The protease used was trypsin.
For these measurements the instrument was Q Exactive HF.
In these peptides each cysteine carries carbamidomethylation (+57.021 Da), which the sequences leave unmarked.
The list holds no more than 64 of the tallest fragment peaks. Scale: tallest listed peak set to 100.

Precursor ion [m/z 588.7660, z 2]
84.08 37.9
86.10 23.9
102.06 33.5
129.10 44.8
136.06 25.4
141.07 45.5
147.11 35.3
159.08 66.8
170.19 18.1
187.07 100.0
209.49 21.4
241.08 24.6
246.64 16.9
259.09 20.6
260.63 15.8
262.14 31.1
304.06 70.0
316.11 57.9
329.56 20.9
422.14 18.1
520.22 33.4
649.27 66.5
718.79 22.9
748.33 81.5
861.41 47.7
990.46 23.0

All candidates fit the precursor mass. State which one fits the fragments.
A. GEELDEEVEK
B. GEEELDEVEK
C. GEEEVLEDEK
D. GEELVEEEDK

D, which is GEELVEEEDK.

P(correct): 99%
Peak annotations: Imm-K-NH3 (84.08), Imm-L/I (86.10), Imm-E (102.06), y1-H2O (129.10), y1 (147.11), a2 (159.08), b2 (187.07), internal EE-H2O (241.08), internal EE (259.09), y2 (262.14), b3 (316.11), y4 (520.22), y5 (649.27), y6 (748.33), y7 (861.41), y8 (990.46)